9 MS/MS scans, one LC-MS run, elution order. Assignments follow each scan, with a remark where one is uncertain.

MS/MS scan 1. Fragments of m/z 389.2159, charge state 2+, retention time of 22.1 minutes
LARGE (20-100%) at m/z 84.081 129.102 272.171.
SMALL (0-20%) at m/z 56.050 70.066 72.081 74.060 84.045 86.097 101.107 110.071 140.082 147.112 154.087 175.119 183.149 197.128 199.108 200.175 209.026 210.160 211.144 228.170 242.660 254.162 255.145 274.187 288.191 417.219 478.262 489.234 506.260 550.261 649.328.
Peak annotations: no ion series assigned
Proposed sequence: no peptide assigned

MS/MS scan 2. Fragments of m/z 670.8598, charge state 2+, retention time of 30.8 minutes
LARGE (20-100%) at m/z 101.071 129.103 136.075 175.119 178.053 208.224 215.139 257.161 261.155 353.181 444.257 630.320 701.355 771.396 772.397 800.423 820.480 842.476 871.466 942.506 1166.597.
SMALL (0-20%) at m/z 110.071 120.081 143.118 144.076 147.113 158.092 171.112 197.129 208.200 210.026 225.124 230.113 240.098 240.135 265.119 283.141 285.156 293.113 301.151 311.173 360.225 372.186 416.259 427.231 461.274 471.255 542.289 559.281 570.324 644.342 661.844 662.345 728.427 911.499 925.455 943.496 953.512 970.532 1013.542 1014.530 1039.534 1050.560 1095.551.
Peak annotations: no ion series assigned
Proposed sequence: not identified

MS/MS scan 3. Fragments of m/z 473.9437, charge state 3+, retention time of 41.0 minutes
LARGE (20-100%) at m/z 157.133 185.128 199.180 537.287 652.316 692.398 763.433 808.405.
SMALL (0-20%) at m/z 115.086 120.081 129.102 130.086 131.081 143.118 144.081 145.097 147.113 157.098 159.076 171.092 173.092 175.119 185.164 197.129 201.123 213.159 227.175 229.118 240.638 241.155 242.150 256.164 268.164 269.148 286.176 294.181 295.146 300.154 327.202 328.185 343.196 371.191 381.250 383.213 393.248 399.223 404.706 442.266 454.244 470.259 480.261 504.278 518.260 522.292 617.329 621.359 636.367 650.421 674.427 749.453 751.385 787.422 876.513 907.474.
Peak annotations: no ion series assigned
Proposed sequence: unknown
Some peaks fit a peptide that may have been co-isolated: ALAAVEVFK [z=2] - y1+ (147.113) | b2+ (185.128) | b3+ (256.164) | y2+ (294.181) | b4+ (327.202) | y3+ (393.248) | y4+ (522.292) | y5+ (621.359) | y6+ (692.398) | y7+ (763.433) | y8+ (876.513)

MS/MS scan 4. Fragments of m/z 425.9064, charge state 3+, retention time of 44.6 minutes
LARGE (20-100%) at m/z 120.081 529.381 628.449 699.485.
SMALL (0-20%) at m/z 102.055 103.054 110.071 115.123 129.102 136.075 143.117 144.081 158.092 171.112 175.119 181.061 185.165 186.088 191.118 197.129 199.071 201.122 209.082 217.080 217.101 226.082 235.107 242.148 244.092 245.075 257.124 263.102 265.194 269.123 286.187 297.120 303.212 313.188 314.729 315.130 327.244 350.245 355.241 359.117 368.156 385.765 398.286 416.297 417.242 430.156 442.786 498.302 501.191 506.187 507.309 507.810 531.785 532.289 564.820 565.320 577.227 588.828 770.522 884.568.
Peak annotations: no ion series assigned
Proposed sequence: no reliable match

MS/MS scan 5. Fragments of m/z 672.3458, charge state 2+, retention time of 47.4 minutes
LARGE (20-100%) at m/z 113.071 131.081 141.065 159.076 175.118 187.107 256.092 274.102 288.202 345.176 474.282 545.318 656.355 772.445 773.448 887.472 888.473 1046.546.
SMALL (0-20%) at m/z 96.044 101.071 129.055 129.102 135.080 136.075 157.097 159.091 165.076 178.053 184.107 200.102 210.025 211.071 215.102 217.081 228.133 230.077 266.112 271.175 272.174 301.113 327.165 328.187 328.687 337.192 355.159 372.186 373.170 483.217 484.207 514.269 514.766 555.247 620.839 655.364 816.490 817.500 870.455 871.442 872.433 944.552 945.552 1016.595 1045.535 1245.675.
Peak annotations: no ion series assigned
Proposed sequence: unknown

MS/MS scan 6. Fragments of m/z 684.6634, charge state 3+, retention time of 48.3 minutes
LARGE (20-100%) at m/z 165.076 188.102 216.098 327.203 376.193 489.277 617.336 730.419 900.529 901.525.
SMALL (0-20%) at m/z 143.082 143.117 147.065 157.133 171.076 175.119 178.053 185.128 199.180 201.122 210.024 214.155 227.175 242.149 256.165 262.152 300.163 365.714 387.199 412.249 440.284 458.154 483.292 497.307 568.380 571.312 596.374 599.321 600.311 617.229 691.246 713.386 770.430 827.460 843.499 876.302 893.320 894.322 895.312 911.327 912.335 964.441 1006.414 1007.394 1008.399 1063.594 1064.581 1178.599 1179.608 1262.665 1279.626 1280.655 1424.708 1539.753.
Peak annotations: no ion series assigned
Proposed sequence: none found

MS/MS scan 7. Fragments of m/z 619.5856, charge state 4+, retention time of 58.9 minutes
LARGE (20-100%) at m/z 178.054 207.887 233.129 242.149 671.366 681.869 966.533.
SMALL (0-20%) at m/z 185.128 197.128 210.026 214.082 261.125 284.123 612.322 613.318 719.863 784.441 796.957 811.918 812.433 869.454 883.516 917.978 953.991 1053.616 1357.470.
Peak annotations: y8+ (966.533) | y12++ (681.869) | y14++ +PY (811.918) | b2+ +LQ (242.149) | internal PGE (284.123)
Proposed sequence: LQNEALALPYPGELPEPRPDKK
Confidence: about even

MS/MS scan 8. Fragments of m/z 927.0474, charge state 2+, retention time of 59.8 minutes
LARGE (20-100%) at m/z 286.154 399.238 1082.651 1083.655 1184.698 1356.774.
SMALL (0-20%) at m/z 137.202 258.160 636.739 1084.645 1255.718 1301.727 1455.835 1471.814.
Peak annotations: y10+ (1082.651) | b2+ +VW (286.154) | b3+ +L (399.238) | a2+ (258.160)
Proposed sequence: VWLVTATPIELAAIISR
Confidence: about even

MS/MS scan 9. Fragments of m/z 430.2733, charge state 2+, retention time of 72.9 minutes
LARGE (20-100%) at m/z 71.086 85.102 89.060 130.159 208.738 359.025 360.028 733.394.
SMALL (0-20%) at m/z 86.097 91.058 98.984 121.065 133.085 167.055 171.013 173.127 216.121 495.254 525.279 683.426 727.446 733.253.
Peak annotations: no ion series assigned
Proposed sequence: unassigned

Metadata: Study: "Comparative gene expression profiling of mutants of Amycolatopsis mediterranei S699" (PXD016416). The specimen is from Amycolatopsis mediterranei S699. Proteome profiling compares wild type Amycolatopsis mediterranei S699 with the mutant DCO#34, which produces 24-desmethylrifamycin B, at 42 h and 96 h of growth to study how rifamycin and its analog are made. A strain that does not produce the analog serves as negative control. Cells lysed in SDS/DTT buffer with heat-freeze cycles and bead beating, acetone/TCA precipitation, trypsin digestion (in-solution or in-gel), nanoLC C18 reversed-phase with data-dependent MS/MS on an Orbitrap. Sample conditions: material: cells. Protease for the digest: trypsin. What were the spectra measured on? Q Exactive.